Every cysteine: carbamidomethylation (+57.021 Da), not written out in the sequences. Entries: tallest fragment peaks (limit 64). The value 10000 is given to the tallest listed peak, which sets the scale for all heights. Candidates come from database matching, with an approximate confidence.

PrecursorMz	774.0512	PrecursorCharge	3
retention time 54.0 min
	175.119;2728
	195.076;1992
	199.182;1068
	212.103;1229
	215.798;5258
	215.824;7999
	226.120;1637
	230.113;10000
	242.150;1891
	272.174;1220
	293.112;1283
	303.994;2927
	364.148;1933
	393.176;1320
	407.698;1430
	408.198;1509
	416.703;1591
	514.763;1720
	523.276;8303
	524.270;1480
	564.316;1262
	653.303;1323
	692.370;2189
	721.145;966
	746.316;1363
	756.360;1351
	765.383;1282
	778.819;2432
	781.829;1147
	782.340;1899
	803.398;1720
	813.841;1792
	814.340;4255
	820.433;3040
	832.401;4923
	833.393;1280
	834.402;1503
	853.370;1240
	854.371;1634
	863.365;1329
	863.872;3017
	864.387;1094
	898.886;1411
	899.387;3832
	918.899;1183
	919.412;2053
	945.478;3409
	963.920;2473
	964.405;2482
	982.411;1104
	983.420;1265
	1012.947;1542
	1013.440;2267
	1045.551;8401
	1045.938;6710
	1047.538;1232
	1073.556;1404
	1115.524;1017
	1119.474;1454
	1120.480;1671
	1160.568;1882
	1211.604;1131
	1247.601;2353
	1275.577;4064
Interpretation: IRENM(+15.99)TALQSDPQQQELFR
Probability correct: 0.99
Modifications: oxidation on M5; Chemical formula: C97H158N30O34S; Monoisotopic mass: 2319.1277 Da; Error: +1.7 ppm; Matched intensity: 32%; From protein: Very long-chain specific acyl-CoA dehydrogenase, mitochondrial (ACADVL, P48818); Position in protein: 614-632; Species: Bos taurus; Stretches of unproven order: I1-A7, P12-Q13, E16-F18
Peak assignments:
  175.119 y(1)
  564.316 y(4)
  692.370 y(5)
  820.433 y(6)
  1045.551 y(8)
  523.276 y(8)++
  1247.601 y(10)
  832.401 b(7)
  416.703 b(7)++
  945.478 b(8)
  1073.556 b(9)
  1160.568 b(10)
  803.398 y(6)-NH3
  514.763 y(8)-NH3++
  407.698 b(7)-H2O++
  1211.604 b(11)-CH4SO
  408.198 b(7)-H2O++ iso1

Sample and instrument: The sample analysed here came from Bos taurus. The sample: material: hypothalamic arcuate nucleus. Proteins were digested with trypsin. The measurements used Q Exactive HF as the mass spectrometer and HCD for fragmentation.